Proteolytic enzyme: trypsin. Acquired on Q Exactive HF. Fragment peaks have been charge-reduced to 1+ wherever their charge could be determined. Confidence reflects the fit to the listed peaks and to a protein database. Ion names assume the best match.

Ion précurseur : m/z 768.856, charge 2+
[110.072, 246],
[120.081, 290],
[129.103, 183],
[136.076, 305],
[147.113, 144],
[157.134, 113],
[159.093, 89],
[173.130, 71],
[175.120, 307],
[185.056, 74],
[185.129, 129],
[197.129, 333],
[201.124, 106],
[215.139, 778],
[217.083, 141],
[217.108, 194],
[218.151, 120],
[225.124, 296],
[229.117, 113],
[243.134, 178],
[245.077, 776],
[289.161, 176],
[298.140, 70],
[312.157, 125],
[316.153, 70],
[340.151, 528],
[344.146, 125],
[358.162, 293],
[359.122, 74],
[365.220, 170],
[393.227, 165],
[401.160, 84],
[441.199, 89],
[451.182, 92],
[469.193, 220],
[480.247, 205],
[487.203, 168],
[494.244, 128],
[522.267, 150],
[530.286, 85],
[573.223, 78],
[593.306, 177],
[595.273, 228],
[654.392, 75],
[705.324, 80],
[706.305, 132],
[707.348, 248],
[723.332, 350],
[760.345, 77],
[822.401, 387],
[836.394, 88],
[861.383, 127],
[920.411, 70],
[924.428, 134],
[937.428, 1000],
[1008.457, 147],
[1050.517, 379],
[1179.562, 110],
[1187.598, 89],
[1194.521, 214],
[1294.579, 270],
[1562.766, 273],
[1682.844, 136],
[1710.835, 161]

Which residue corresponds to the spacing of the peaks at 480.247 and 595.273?
Taking the difference yields 115.026, in agreement with aspartate (D), residue mass 115.027.

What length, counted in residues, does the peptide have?
The peptide is 13 residues long.

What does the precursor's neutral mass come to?
Subtract 1.00728 from the m/z and multiply the result by 2: 1535.697 Da.

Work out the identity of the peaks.
y1 = 147.113; y2 = 218.151; y3 = 365.220; y4 = 480.247; y5 = 595.273; y6 = 723.332; y7 = 822.401; y8 = 937.428; y9 = 1050.517; y10 = 1179.562; y11 = 1294.579; b2 = 243.134; b3 = 358.162; b4 = 487.203; y1-H2O = 129.103; y2-NH3 = 201.124; y6-H2O = 705.324; y6-NH3 = 706.305; b2-H2O = 225.124; b3-H2O = 340.151; b4-H2O = 469.193; b8-H2O = 924.428; a2 = 215.139; precursor-NH3^2 = 760.345; internal-DE-CO = 217.083; internal-LD = 229.117; internal-DE = 245.077; internal-QDD = 359.122; immonium F = 120.081

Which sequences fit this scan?
ELDEIDVQDDFAK [near certain, 99%]

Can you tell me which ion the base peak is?
The identity of the m/z 937.428 peak is y8: the last 8 residues (DVQDDFAK), charge 1+.

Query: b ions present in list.
b2, b3 and b4.

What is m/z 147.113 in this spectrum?
The ion observed at m/z 147.113 is y1. It represents the last residue (K), charge 1+.

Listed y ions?
y1, y2, y3, y4, y5, y6, y7, y8, y9, y10 and y11.